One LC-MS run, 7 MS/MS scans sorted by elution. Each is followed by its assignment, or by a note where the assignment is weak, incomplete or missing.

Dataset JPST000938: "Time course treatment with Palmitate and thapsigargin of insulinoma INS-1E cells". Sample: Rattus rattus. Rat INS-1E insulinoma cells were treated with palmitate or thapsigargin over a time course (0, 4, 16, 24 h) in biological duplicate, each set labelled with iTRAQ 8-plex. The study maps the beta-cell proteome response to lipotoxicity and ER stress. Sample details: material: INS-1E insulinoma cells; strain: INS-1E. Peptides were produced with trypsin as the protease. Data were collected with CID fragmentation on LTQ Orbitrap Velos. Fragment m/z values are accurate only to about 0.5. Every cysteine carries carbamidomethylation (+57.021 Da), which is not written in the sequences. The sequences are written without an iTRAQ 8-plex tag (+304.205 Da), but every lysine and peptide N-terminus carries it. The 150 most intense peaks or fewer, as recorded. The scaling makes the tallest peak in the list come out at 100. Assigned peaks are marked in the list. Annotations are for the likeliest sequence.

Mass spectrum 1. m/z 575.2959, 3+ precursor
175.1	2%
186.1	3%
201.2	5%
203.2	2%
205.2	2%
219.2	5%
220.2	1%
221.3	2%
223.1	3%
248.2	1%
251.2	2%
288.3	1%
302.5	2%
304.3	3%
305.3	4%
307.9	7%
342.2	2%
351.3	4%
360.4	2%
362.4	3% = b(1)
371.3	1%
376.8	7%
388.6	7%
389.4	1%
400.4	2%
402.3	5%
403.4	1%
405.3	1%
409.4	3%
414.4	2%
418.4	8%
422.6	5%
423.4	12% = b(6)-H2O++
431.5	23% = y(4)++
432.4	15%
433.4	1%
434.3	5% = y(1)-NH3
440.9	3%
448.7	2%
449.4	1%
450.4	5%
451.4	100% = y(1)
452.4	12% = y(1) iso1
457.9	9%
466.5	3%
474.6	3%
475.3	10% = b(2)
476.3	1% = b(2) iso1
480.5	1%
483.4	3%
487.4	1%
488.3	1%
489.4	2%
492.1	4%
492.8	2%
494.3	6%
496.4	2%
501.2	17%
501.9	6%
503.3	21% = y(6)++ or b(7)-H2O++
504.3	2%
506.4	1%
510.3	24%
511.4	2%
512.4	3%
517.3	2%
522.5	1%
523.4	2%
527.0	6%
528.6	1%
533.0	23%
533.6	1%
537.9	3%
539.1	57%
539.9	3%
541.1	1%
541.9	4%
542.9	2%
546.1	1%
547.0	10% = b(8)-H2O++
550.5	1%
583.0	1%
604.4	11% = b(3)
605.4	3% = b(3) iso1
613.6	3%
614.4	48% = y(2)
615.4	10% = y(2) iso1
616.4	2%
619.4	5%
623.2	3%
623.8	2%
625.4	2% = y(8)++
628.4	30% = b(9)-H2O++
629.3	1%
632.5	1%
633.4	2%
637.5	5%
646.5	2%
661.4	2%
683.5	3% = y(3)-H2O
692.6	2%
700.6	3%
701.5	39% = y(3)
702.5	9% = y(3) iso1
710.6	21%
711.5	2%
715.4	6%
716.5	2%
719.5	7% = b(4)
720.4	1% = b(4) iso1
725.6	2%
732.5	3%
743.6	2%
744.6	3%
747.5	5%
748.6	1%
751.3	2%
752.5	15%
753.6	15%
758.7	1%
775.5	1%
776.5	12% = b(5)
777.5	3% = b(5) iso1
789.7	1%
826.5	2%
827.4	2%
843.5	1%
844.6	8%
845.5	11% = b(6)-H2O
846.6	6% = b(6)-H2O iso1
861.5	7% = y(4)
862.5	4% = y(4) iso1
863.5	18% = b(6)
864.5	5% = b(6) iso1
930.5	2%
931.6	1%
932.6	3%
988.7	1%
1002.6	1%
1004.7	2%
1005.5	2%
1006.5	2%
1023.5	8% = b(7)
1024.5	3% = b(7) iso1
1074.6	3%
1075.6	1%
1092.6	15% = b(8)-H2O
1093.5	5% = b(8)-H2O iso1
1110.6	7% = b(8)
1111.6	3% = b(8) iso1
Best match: GLEDGSCSYK, probability 99%
Explained intensity: 50%
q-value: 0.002
Neutral mass: 1722.866 Da

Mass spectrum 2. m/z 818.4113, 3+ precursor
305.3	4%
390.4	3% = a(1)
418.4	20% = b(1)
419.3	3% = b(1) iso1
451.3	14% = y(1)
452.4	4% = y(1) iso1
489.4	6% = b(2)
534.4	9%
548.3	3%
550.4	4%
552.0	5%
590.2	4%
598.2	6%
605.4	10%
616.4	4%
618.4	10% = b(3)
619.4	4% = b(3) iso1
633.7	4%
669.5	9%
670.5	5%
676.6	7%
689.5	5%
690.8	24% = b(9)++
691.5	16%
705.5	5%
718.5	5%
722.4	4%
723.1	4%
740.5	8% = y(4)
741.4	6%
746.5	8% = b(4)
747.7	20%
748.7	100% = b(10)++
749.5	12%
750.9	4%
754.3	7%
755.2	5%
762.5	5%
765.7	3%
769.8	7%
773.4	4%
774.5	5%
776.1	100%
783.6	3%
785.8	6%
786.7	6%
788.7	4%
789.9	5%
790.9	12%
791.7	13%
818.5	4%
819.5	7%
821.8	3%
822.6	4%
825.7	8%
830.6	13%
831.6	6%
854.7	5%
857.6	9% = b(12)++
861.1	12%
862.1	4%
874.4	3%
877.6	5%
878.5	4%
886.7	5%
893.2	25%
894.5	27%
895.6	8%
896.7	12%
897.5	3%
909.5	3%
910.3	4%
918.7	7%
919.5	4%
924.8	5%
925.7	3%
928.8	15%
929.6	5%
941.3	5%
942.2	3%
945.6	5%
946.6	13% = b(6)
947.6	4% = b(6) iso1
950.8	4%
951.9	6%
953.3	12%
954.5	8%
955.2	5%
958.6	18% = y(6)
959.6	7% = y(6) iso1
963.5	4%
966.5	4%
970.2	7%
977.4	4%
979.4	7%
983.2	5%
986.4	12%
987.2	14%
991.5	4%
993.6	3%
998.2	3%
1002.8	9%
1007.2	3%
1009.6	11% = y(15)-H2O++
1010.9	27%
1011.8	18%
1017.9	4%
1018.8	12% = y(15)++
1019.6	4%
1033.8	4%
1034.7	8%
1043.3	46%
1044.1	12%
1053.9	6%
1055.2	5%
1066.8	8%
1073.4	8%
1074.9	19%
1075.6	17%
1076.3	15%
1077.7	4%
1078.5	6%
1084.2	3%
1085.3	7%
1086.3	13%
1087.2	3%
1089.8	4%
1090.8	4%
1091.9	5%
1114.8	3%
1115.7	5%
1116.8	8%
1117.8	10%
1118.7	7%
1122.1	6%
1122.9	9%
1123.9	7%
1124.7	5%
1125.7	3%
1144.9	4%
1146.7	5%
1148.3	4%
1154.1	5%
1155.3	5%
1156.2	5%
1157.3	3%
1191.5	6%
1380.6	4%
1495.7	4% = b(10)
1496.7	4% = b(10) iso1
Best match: LAEQAERYDDM[Oxidation]ASAMK, probability 65%
Neutral mass: 2452.212 Da

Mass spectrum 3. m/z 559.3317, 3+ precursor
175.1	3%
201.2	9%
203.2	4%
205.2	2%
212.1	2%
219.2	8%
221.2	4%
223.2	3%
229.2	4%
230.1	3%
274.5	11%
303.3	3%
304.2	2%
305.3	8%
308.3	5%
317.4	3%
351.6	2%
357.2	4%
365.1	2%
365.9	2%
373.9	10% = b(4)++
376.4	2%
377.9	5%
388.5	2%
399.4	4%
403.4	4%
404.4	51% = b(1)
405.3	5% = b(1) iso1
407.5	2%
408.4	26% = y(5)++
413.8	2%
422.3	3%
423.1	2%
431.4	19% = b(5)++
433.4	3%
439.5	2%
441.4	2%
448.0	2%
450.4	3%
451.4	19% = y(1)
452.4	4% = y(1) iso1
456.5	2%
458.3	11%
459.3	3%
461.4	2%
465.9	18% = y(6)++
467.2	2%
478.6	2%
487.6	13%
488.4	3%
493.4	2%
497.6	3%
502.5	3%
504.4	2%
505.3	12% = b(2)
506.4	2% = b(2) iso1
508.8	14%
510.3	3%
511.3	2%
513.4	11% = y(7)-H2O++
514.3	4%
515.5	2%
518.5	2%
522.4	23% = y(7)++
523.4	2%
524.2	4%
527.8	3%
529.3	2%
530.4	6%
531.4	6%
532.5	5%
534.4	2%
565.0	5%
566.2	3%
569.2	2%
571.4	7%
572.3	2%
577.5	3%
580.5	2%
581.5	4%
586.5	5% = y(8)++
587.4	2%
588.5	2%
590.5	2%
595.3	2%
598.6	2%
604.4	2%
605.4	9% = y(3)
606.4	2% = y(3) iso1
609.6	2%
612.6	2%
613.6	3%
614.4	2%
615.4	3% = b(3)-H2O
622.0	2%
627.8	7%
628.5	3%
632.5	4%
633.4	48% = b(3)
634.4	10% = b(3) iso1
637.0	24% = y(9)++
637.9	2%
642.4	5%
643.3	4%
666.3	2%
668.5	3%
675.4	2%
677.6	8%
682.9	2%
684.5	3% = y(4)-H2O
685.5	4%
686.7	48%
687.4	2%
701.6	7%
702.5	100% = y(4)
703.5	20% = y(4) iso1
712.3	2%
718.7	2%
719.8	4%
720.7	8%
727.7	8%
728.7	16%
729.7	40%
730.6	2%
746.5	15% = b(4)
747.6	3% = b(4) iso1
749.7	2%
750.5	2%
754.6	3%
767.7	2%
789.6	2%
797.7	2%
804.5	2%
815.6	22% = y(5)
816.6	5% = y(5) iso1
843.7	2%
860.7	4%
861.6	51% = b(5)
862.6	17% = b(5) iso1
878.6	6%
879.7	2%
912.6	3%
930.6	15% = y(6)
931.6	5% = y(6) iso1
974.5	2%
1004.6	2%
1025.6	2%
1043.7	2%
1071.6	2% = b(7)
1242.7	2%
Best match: VTQLDLD[Dehydrated]GPK, probability 90%
Explained intensity: 53%
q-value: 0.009
Protein: 28 kDa heat- and acid-stable phosphoprotein (Pdap1, Q62785)
Neutral mass: 1674.973 Da

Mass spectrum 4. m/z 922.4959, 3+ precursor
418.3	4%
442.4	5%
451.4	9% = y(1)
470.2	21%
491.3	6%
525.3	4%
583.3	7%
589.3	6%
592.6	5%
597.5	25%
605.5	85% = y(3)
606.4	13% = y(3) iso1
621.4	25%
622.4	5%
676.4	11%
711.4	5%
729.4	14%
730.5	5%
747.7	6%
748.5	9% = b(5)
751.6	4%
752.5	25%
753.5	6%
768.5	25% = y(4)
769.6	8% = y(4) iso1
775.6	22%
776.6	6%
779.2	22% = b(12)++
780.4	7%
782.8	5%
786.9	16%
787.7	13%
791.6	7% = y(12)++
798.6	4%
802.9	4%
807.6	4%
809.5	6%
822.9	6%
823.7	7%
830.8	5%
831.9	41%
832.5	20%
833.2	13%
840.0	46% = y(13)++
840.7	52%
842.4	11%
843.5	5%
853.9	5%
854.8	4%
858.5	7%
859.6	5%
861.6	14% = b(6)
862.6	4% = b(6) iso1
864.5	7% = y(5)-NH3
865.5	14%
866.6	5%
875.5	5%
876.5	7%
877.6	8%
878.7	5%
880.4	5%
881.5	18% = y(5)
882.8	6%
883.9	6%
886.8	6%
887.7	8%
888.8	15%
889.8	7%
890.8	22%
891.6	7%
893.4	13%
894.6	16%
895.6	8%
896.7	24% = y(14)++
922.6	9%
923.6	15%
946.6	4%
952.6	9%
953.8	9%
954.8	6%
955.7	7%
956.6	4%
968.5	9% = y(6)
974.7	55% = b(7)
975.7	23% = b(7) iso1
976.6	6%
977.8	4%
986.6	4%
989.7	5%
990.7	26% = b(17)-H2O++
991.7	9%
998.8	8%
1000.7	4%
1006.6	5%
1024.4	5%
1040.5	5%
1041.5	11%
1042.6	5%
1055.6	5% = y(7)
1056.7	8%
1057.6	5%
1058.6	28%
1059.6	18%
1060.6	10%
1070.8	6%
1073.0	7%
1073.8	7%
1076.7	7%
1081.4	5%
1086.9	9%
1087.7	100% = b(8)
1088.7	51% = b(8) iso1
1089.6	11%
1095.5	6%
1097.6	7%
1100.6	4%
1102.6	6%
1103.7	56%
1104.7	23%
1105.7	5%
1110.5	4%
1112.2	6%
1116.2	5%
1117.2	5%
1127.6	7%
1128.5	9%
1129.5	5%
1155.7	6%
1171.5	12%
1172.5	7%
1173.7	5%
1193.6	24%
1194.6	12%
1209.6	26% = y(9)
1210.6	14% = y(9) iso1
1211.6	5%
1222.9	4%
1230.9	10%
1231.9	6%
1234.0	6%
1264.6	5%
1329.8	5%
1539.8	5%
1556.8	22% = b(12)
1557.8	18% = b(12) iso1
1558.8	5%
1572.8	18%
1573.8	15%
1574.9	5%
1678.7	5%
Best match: SGLGELILPENEPGSSIM[Dioxidation]PGK, probability 90%
Explained intensity: 35%
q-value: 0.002
Protein: Fumarate hydratase, mitochondrial (Fh, P14408)
Neutral mass: 2764.466 Da

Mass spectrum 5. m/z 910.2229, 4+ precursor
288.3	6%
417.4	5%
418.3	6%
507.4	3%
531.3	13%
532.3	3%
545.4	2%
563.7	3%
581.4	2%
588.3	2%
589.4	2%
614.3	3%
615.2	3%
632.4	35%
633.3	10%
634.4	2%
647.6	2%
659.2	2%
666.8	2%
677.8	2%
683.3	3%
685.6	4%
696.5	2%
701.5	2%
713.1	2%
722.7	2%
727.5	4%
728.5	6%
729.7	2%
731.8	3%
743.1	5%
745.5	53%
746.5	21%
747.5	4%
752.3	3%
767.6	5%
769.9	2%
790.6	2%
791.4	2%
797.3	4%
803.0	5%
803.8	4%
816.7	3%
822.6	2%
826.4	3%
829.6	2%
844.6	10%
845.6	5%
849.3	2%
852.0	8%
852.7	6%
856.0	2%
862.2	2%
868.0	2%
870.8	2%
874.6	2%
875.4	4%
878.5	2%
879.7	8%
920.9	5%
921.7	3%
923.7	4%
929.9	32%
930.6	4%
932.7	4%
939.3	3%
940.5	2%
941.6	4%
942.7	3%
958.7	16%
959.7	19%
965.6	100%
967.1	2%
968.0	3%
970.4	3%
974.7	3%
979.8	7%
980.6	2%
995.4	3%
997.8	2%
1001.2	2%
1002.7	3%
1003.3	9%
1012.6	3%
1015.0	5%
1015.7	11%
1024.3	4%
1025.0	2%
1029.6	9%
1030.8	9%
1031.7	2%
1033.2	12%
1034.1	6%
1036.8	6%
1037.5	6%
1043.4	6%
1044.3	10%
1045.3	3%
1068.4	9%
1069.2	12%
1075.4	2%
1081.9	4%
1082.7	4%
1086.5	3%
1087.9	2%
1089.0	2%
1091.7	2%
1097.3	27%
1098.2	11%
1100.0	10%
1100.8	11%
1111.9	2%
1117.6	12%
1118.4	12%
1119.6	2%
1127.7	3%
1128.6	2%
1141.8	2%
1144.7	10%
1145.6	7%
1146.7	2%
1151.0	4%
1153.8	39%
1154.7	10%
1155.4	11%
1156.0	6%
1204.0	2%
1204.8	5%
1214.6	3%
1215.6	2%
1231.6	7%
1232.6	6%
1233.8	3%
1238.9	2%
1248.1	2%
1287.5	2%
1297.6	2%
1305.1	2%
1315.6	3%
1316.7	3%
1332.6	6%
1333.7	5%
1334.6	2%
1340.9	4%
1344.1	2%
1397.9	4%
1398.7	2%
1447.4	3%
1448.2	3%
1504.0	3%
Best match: no reliable match
Neutral mass: 3636.862 Da

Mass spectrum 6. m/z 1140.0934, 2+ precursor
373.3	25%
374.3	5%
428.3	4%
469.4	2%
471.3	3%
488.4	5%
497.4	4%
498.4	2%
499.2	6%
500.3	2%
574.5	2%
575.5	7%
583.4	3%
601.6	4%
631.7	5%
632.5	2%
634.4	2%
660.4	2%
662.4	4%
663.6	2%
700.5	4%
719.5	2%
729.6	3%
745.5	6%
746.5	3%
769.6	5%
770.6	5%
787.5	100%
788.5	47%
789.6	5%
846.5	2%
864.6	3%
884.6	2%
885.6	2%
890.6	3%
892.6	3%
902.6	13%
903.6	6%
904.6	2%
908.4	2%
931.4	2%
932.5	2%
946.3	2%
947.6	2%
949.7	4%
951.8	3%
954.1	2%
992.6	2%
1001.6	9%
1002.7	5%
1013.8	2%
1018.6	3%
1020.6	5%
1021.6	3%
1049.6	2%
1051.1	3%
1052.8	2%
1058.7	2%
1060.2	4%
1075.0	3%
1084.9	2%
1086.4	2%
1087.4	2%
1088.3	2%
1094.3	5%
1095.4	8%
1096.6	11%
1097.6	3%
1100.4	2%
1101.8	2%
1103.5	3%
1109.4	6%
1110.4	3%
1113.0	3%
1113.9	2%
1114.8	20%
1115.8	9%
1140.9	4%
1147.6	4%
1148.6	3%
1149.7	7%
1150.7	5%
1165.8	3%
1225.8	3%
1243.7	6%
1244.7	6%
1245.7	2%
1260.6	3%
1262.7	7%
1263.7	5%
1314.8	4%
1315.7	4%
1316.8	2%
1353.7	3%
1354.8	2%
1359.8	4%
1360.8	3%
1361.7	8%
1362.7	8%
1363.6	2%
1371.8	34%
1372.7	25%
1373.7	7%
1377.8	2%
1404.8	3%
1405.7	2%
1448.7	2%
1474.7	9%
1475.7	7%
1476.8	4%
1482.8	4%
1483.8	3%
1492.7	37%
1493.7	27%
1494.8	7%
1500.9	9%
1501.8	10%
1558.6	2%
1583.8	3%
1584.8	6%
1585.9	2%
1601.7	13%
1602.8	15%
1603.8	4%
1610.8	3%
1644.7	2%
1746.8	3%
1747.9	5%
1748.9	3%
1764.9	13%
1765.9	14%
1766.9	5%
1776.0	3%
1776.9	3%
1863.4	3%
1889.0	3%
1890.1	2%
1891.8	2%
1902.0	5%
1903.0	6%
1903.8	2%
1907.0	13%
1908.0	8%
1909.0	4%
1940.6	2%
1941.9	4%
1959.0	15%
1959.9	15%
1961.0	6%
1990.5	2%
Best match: not identified
Neutral mass: 2278.172 Da

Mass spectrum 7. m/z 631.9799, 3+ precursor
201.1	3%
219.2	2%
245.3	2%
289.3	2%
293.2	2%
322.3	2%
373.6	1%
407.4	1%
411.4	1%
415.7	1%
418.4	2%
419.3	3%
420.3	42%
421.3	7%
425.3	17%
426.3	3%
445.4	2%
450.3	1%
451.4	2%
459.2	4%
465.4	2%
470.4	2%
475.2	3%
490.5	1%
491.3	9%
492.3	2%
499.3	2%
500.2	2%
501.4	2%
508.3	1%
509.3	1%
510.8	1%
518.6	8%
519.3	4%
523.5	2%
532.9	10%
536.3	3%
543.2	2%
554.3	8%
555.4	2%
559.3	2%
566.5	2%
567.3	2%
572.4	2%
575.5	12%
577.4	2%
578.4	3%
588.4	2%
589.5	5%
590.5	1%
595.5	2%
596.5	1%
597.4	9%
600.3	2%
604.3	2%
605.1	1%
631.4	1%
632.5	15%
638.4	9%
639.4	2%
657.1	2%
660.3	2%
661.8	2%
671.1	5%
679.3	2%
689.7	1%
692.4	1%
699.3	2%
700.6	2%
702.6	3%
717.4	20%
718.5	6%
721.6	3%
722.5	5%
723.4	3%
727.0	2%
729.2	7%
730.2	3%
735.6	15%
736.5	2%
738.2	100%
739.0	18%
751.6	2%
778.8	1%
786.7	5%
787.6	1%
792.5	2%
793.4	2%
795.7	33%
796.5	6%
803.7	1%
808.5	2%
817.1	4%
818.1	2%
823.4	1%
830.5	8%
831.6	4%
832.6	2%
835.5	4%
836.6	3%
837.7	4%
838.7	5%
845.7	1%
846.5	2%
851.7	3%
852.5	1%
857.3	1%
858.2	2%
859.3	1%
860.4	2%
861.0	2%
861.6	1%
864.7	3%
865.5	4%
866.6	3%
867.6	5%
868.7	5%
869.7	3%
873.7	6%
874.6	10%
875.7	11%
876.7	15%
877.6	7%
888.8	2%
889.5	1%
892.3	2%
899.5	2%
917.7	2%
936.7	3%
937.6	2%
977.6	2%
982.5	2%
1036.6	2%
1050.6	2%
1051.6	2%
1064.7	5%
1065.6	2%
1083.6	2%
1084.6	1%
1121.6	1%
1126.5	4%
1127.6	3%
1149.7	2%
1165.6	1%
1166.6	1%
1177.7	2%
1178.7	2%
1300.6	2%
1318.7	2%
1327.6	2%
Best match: unidentified
Neutral mass: 1892.918 Da